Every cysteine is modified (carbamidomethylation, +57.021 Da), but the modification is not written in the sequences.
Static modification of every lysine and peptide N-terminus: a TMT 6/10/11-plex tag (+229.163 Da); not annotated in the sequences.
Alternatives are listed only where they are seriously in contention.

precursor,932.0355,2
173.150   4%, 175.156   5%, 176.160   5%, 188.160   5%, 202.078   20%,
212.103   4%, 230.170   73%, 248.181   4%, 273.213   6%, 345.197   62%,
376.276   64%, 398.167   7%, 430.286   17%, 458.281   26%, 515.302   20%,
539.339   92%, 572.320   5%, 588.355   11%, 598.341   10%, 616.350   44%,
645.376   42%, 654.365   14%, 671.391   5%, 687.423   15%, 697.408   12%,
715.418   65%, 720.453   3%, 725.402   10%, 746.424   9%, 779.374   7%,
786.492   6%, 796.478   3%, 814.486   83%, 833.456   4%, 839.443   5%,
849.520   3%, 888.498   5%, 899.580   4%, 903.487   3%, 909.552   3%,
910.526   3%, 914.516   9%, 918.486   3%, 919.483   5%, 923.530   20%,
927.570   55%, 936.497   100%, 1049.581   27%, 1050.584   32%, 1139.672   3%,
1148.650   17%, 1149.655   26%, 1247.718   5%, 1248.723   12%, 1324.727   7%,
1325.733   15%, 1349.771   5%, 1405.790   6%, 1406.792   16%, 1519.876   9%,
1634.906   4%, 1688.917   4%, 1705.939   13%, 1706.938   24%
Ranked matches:
1. DIGTVVLPNADYK - confident, 99%
Calculated monoisotopic mass: 1862.0555 Da; Share of listed intensity explained: 75%; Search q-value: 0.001; Order not shown by the fragments: none
Annotated peaks: 376.276: y1, 539.339: y2, 654.365: y3, 725.402: y4, 839.443: y5, 936.497: y6, 1049.581: y7, 1148.650: y8, 1247.718: y9, 1405.790: y11, 345.197: b1, 458.281: b2, 515.302: b3, 616.350: b4, 715.418: b5, 814.486: b6, 927.570: b7, 1324.727: b11, 918.486: y6-H2O, 598.341: b4-H2O, 697.408: b5-H2O, 796.478: b6-H2O, 909.552: b7-H2O, 430.286: a2, 588.355: a4, 687.423: a5, 786.492: a6, 899.580: a7, 212.103: PN internal, 398.167: PNAD internal, 230.170: tag ion, 1050.584: y7 isotope

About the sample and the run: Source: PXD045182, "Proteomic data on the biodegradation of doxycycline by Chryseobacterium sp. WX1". The sample was sourced from Chryseobacterium sp. P567. Conditions of this sample: strain: WX1; material: cells; time: 24 h; medium: doxycycline degradation medium. Digestion enzyme: trypsin. Precursors were fragmented using HCD; instrument: Orbitrap Exploris 480.